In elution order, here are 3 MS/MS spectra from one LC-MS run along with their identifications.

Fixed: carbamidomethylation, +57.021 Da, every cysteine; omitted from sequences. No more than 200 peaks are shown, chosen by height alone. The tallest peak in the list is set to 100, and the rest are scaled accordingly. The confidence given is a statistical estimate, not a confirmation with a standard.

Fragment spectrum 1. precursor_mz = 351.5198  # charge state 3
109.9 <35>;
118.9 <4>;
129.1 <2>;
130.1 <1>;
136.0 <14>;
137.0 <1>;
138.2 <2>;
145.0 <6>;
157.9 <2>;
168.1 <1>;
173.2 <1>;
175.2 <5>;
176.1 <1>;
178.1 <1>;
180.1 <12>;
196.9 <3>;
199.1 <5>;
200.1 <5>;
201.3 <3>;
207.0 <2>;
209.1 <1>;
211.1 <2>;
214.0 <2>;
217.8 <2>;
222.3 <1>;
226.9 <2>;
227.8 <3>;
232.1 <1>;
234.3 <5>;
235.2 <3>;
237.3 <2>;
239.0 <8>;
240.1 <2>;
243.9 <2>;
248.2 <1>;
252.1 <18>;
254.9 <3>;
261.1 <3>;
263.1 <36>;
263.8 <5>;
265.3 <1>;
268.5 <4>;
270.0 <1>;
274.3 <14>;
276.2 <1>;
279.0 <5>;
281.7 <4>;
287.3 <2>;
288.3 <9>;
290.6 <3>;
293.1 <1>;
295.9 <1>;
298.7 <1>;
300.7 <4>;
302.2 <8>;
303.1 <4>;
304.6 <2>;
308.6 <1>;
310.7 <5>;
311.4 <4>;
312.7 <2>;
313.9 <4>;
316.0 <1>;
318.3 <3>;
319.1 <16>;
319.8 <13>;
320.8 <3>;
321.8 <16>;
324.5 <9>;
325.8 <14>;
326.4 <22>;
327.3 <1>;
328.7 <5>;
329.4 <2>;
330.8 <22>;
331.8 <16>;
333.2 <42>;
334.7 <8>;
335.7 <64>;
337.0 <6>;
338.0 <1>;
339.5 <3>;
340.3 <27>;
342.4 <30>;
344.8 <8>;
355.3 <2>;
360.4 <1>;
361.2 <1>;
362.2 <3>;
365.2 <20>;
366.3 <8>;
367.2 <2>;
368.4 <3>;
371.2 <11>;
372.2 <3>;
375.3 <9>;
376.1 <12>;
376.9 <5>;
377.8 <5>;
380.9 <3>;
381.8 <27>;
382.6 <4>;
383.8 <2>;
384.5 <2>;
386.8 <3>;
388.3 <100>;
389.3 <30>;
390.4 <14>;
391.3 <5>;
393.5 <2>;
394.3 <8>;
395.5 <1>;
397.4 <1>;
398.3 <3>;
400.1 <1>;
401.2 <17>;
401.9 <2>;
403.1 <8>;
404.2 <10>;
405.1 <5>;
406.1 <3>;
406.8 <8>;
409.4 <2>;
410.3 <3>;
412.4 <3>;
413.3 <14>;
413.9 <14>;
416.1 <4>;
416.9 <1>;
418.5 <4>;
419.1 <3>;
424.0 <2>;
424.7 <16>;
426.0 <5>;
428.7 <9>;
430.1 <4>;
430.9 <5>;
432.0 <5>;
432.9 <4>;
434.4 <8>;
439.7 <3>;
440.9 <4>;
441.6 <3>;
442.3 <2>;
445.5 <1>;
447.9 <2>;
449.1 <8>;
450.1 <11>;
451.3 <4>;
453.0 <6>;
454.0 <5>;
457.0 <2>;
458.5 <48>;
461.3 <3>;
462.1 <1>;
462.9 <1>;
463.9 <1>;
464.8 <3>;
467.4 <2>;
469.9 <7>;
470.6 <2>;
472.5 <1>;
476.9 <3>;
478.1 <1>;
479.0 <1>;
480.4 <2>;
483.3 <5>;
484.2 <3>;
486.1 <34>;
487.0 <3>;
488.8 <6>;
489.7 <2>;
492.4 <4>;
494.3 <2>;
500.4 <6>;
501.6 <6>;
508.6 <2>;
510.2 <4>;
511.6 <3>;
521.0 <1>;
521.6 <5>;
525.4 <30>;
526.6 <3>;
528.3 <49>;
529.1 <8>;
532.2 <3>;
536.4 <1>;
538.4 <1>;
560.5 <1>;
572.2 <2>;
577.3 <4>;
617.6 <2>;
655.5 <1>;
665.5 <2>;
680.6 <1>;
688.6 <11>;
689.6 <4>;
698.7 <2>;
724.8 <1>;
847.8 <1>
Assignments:
175.2,y_1
274.3,y_2
388.3,y_3
525.4,y_4
263.1,y_4^2
401.2,y_6^2
458.5,y_7^2
252.1,b_2
365.2,b_3
528.3,b_4
333.2,b_5^2
371.2,y_3-17
136.0,immonium Y
372.2,y_3-17 isotope
389.3,y_3 isotope
526.6,y_4 isotope
529.1,b_4 isotope
Plausible peptides: {"HNLYHNVR": 0.99}

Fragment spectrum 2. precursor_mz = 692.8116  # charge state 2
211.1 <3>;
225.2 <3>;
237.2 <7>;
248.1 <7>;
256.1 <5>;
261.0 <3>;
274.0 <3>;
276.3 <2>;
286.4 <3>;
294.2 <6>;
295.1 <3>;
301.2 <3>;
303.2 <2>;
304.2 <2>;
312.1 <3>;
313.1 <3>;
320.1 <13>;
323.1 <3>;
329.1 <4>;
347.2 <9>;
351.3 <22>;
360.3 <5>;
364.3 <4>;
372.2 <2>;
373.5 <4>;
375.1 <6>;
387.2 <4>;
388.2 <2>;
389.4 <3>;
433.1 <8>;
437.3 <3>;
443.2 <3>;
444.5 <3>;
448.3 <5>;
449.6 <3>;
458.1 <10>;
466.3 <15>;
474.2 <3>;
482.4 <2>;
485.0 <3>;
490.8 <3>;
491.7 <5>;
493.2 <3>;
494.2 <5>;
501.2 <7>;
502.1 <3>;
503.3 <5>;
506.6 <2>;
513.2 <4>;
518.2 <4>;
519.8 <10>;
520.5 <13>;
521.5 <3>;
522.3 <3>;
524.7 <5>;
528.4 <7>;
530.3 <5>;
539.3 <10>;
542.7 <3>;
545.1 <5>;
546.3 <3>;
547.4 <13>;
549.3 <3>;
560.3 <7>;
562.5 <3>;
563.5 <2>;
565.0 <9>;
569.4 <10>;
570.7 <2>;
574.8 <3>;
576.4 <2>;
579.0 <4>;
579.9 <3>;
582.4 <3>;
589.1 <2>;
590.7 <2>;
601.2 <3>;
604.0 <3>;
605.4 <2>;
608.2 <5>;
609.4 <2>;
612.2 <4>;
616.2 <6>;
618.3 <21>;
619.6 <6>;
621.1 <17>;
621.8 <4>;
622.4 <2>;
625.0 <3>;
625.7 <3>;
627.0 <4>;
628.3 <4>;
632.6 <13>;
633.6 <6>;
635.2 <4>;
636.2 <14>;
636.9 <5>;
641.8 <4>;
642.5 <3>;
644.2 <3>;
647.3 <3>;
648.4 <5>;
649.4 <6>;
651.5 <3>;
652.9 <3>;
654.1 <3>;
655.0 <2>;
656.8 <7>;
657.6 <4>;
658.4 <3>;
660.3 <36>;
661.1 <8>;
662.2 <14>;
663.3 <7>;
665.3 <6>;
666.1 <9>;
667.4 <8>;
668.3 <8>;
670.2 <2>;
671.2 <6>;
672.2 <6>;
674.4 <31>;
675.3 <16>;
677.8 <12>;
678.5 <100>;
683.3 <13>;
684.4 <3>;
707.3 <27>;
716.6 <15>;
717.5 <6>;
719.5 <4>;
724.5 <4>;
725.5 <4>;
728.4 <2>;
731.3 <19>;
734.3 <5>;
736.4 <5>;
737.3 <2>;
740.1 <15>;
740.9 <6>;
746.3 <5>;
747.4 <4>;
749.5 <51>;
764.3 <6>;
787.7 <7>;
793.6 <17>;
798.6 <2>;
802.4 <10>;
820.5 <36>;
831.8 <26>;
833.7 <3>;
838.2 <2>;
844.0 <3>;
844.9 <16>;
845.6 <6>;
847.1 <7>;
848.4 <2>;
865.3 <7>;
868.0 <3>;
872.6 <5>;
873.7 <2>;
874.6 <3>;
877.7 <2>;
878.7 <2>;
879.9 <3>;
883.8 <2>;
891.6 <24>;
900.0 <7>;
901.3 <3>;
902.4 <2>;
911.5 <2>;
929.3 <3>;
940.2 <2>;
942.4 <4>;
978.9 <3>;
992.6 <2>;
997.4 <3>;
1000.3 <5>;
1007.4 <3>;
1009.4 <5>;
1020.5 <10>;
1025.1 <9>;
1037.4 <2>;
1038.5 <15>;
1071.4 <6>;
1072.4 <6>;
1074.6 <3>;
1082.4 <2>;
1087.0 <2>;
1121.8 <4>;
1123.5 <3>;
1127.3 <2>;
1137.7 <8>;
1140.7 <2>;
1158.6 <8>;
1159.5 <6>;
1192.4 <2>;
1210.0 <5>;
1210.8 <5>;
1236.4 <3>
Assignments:
360.3,y_3
520.5,y_4
678.5,y_6
749.5,y_7
820.5,y_8
891.6,y_9
1038.5,y_10
519.8,y_10^2
1137.7,y_11
569.4,y_11^2
248.1,b_2
347.2,b_3
494.2,b_4
636.2,b_6
707.3,b_7
731.3,y_7-18
802.4,y_8-18
1020.5,y_10-18
547.4,b_5-18
618.3,b_6-18
466.3,a_4
521.5,y_4 isotope
Plausible peptides: {"SCVFAAAGTCGQR": 0.99}

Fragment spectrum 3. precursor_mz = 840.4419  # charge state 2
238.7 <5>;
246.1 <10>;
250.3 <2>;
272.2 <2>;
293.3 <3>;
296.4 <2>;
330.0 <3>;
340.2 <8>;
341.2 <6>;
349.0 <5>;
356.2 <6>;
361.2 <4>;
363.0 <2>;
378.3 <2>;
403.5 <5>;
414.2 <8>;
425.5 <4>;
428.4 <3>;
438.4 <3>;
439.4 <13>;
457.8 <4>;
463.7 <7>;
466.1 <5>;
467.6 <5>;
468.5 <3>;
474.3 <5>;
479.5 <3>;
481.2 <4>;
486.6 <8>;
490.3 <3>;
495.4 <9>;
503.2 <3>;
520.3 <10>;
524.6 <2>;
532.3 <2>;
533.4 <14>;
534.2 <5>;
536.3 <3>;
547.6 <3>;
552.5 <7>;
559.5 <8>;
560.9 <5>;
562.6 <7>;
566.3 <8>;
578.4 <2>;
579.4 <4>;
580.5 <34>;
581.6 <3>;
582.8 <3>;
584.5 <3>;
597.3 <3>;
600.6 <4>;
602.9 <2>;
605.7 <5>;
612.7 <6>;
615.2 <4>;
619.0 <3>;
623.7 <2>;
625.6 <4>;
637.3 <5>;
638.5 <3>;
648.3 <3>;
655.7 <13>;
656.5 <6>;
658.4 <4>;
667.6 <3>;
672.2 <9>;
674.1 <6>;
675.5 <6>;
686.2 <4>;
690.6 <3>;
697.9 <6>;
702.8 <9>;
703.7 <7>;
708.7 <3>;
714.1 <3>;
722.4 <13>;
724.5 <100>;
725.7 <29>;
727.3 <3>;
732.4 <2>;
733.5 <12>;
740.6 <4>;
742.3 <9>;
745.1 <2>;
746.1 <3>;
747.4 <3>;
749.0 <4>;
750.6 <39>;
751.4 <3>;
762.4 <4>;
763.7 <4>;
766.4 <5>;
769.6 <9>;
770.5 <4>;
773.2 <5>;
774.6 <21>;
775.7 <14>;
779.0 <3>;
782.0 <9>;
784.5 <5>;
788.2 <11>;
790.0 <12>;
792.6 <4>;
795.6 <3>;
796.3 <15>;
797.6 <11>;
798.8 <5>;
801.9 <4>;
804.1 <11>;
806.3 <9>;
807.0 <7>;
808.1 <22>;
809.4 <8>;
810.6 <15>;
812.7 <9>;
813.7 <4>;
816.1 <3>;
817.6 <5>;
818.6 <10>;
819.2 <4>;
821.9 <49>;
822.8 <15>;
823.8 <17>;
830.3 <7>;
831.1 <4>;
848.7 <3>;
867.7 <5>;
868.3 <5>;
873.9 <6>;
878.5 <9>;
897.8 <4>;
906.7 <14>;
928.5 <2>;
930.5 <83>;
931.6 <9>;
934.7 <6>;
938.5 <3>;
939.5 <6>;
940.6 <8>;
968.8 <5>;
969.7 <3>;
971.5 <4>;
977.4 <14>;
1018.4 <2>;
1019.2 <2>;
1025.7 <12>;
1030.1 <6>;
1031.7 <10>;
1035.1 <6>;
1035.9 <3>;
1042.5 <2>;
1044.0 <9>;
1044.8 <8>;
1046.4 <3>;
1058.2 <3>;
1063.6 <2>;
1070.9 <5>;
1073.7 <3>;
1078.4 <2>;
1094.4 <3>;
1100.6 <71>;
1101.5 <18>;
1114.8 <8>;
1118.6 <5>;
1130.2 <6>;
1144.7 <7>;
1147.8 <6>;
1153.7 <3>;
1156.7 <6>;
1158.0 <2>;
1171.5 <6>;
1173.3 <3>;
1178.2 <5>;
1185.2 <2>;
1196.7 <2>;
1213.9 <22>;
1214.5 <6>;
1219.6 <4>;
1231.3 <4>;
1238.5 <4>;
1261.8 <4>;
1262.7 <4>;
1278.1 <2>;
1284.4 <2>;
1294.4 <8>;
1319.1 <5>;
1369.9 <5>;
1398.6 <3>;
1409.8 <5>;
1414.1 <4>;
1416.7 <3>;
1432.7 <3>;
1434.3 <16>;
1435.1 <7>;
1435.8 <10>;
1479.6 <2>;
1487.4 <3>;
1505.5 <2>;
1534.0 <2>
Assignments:
246.1,y_2
533.4,y_5
774.6,y_8
930.5,y_10
1044.0,y_11
1100.6,y_12
1213.9,y_13
580.5,b_5
750.6,b_7
906.7,b_9
1147.8,b_12
1025.7,y_11-18
724.5,y_15-18^2
439.4,a_4
722.4,a_7
733.5,y_15^2 or b_7-17
581.6,b_5 isotope
751.4,b_7 isotope
931.6,y_10 isotope
1101.5,y_12 isotope
Plausible peptides: {"VDDHIGIGVAGLTADAR": 0.99}

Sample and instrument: Protein cleavage by trypsin. MS2 fragmentation method: CID. Fragment tolerance: 0.5 m/z.